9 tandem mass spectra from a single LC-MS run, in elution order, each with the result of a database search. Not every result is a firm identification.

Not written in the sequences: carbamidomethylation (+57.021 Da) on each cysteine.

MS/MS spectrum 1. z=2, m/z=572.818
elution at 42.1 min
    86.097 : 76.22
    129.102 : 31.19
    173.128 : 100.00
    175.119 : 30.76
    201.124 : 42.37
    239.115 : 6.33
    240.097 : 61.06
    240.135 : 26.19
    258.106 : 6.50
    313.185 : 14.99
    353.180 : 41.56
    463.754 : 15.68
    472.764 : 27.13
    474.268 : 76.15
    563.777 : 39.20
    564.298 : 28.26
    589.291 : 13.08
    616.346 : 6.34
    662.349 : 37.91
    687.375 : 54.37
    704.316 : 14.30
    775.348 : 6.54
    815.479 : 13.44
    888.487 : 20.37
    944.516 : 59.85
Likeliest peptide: TVEKAEQLAR (prob. 0.99)
Annotation:
a(2)	173.128
Imm-L/I	86.097
y(8)	944.516
y(6)	687.375
b(2)	201.124
y(1)	175.119
precursor-NH3++	564.298
y(8)++	472.764
y(8)-H2O++	463.754
int QLA	313.185
y(7)	815.479
y(5)	616.346

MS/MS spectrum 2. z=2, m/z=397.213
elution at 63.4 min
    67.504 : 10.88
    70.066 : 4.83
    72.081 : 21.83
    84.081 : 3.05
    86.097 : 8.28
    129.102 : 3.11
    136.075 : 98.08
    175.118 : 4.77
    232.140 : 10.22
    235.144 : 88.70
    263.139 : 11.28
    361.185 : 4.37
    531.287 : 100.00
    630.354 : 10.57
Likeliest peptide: YVGLEGR (prob. 0.99)
Annotation:
y(5)	531.287
Imm-Y	136.075
a(2)	235.144
Imm-V	72.081
b(2)	263.139
y(6)	630.354
y(2)	232.140
Imm-L/I	86.097
y(1)	175.118
y(3)	361.185

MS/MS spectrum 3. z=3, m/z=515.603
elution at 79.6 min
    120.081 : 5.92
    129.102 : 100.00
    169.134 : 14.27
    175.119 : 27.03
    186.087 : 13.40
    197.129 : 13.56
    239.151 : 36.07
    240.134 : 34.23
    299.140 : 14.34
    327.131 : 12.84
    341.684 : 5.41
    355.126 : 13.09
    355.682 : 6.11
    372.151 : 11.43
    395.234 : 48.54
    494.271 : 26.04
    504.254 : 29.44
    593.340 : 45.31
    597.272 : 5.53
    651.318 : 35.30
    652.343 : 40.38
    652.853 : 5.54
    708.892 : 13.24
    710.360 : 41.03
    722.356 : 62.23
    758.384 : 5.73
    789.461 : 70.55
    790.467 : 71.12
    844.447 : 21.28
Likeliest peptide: SRHESLIAFSNQR (prob. 0.99)
Annotation:
y(6)	722.356
b(6)	710.360
y(5)	651.318
y(4)	504.254
y(1)	175.119
b(5)++	299.140
b(6)++	355.682
Imm-F	120.081
b(5)	597.272

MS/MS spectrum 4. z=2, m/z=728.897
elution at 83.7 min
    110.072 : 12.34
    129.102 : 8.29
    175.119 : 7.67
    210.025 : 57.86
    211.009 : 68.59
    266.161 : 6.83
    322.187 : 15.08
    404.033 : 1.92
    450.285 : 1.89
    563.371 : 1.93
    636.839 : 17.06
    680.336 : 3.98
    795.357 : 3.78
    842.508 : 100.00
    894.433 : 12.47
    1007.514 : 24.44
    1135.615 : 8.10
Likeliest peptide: LAHKLVDATFADR (prob. 0.99)
Annotation:
y(9)	1007.514
y(11)++	636.839
b(3)	322.187
y(8)	894.433
Imm-H	110.072
y(10)	1135.615
y(1)	175.119
y(6)	680.336
y(7)	795.357
b(5)	563.371
b(4)	450.285

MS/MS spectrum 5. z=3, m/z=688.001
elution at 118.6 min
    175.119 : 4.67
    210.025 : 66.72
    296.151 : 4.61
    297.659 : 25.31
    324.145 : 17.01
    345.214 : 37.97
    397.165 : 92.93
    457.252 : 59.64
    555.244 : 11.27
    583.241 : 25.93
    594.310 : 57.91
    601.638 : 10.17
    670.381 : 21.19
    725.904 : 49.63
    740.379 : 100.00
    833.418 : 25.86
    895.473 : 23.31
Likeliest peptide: CVHWPEGTSLSTLHGGAPR (prob. 0.90)
Annotation:
y(15)++	740.379
b(3)	397.165
y(5)	457.252
y(6)	594.310
b(4)	583.241
y(16)++	833.418
y(6)++	297.659
y(9)	895.473
int HW	324.145
a(4)	555.244
y(17)+++	601.638
y(1)	175.119
int HW-CO	296.151

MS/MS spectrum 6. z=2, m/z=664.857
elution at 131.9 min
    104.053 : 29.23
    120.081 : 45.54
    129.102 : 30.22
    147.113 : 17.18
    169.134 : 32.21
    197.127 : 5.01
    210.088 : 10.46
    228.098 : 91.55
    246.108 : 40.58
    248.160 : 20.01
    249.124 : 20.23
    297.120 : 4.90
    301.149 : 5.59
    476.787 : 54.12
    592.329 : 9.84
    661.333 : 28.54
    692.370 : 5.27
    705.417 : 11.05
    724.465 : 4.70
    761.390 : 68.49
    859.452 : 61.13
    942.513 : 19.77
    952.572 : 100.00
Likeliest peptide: ASSMPMHILLTK (prob. 0.90)
Annotation:
y(8)	952.572
b(3)-H2O	228.098
y(8)++	476.787
b(3)	246.108
y(1)-H2O	129.102
Imm-M	104.053
y(2)	248.160
y(1)	147.113
int PMHIL	592.329
y(6)	724.465

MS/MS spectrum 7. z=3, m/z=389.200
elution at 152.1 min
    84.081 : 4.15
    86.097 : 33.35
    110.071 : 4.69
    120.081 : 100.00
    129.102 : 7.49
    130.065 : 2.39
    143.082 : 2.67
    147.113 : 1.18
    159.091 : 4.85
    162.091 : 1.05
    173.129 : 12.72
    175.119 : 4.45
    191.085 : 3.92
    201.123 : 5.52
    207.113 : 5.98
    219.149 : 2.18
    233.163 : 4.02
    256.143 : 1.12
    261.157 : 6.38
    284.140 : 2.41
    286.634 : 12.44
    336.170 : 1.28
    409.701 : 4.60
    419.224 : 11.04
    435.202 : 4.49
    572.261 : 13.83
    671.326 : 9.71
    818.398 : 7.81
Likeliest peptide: FSLFVHMER (prob. 0.99)
Annotation:
Imm-F	120.081
Imm-L/I	86.097
y(4)	572.261
int SL-CO	173.129
y(4)++	286.634
y(5)	671.326
y(6)	818.398
a(2)	207.113
int SL	201.123
Imm-H	110.071
y(6)++	409.701
y(3)	435.202
y(1)	175.119
y(5)++	336.170

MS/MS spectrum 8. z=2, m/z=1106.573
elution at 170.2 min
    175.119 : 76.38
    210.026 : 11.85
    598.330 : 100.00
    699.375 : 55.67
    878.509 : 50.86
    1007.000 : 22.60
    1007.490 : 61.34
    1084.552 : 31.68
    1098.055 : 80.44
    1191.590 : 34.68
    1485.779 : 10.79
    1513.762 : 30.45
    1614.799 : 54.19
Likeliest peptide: VIRNDEMTIAQIEALNPER (prob. 0.60)
Annotation:
b(5)	598.330
precursor-NH3++	1098.055
y(1)	175.119
y(6)	699.375
y(14)	1614.799
b(13)	1513.762
y(13)	1485.779

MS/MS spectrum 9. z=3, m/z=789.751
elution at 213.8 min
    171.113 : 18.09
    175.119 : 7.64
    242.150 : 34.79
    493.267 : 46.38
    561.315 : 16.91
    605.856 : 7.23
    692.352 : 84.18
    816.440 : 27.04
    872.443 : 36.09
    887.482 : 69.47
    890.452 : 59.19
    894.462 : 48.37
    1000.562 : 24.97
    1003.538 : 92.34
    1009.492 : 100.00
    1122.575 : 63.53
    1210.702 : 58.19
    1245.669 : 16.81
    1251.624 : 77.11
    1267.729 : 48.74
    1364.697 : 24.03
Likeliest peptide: RGTFVMPTLIELDSFDELKR (prob. 0.90)
Annotation:
y(8)	1009.492
b(9)	1003.538
b(6)	692.352
y(10)	1251.624
y(9)	1122.575
b(8)	890.452
y(7)	894.462
b(9)-H2O++	493.267
b(8)-H2O	872.443
y(11)	1364.697
b(5)	561.315
b(11)	1245.669
y(1)	175.119
Probably co-isolated: VAAAGPLLAAELDALGK, charge 2, m/z 790.46; its peaks: b(2) 171.113, b(3) 242.150, y(8) 816.440, y(9) 887.482, y(10) 1000.562, y(12) 1210.702, y(13) 1267.729

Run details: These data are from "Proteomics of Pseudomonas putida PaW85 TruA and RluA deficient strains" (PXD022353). organism=Pseudomonas putida KT2440. Recorded for this sample: strain: PaW85 (KT2440 isogenic); material: whole cells; genotype: truA deletion; medium: M9 glucose + casamino acids; time: mid-log phase. Enzyme: trypsin. The spectra were recorded on LTQ Orbitrap XL.